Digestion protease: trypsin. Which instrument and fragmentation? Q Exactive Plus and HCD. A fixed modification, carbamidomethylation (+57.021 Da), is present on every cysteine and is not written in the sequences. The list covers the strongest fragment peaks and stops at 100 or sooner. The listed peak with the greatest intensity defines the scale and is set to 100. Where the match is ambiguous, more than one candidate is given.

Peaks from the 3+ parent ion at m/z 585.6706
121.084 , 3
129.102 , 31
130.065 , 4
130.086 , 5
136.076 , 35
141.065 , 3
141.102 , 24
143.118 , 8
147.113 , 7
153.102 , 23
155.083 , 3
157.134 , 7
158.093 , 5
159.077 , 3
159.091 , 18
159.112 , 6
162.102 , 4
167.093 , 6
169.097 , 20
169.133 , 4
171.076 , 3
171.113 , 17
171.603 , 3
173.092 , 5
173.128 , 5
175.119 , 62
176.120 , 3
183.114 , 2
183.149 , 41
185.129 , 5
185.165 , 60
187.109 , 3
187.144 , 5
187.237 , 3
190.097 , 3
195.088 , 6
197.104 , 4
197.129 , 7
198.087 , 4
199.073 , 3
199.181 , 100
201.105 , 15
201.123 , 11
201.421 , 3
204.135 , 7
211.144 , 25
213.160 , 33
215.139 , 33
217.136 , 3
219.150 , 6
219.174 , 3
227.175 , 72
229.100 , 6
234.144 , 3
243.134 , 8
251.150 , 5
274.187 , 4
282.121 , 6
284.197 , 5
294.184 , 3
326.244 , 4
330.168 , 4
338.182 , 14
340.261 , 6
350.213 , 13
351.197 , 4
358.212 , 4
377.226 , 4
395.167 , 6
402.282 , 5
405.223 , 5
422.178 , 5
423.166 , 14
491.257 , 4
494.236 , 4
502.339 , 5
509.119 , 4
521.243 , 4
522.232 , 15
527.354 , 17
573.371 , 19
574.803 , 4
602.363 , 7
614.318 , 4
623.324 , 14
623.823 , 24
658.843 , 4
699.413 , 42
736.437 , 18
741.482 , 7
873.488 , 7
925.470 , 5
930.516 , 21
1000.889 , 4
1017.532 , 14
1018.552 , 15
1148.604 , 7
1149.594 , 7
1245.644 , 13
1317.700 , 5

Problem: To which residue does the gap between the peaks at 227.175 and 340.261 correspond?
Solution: A difference of 113.086 is observed; it matches leucine or isoleucine (L/I), residue mass 113.084.

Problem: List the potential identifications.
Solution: {"LLIVAPMSGHYATLLR": 0.99}

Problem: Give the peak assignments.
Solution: [(136.076, "Y immonium"), (158.093, "y1-NH3+"), (175.119, "y1+"), (176.120, "y1+ M+1"), (199.181, "a2+"), (227.175, "b2+"), (282.121, "internal SGH"), (284.197, "internal IVA"), (326.244, "internal LIV"), (340.261, "b3+"), (502.339, "y4+"), (573.371, "y5+"), (574.803, "y10++"), (614.318, "y11-H2O++"), (623.324, "y11++"), (658.843, "y12++"), (736.437, "y6+"), (873.488, "y7+"), (930.516, "y8+"), (1245.644, "y11+")]

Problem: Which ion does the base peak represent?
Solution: It is a2+ at m/z 199.181: the first 2 residues (LL), charge 1+, minus CO.

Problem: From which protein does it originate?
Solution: Esterase (LMG27198_07160, A0A9W6GRL2, Methylocystis echinoides), residues 109 to 124; the same sequence is also encoded elsewhere (other genes: 2).

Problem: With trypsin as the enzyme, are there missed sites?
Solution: Zero missed sites.